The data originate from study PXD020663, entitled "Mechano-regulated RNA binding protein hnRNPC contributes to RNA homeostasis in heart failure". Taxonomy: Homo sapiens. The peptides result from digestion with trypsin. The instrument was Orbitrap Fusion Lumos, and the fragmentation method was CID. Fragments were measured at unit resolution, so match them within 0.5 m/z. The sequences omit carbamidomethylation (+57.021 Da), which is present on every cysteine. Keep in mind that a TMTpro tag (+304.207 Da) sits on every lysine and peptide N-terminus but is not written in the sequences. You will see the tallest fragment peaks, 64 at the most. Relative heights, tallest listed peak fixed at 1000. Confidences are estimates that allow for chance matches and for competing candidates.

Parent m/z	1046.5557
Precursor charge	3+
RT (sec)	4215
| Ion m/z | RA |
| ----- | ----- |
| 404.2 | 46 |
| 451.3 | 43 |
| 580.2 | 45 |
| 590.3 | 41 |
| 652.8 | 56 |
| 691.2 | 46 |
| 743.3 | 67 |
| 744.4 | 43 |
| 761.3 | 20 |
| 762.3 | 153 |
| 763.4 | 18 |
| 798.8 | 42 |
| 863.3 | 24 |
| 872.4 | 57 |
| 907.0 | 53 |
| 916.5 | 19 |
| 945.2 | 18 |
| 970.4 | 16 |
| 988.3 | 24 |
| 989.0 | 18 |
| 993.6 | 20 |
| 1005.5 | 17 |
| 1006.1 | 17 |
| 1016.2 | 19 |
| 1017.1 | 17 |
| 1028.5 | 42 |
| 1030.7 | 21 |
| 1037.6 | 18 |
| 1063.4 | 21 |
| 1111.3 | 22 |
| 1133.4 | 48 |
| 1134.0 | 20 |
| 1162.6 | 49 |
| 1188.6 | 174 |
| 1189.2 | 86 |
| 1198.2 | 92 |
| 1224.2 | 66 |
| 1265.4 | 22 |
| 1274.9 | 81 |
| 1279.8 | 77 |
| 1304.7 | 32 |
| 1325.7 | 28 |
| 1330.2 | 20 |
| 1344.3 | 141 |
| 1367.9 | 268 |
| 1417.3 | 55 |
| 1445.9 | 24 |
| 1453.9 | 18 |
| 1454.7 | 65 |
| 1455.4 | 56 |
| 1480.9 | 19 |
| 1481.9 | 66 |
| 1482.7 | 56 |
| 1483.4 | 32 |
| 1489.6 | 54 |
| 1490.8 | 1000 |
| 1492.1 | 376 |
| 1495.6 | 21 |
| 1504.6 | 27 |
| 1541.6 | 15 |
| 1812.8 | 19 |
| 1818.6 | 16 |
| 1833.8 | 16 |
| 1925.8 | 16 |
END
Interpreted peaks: 451.3 [y1 +K]; 580.2 [y2 +E]; 743.3 [y3 +Y]; 872.4 [y4 +E]; 1304.7 [y5 +K]; 652.8 [y5²⁺]; 798.8 [y7²⁺ +YE]; 863.3 [y8²⁺ +E]; 1812.8 [y9 +S]; 907.0 [y9²⁺]; 1188.6 [y14²⁺]; 1224.2 [y15²⁺ +A]; 1274.9 [y16²⁺ +T]; 1367.9 [y18²⁺ +GE]; 404.2 [b1 +V]; 590.3 [b3 +GE]; 691.2 [b4 +T]; 762.3 [b5 +A]; 916.5 [b7 +PG]; 1063.4 [b8 +F]; 1162.6 [b9 +V]; 1325.7 [b10 +Y]; 1541.6 [b12 +SE]; 1833.8 [b14 +YE]; 1133.4 [b15²⁺ +K]; 1198.2 [b16²⁺ +E]; 1279.8 [b17²⁺ +Y]; 1344.3 [b18²⁺ +E]; 763.4 [b5 isotope]
Proposed sequence: VGETAPGFVYSEYEKEYEK, probability 0.99
Modifications: only the fixed ones
Calculated mass: 3136.6426 Da
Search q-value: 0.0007
Protein match: Titin (TTN, Q8WZ42)
Protein's organism: Homo sapiens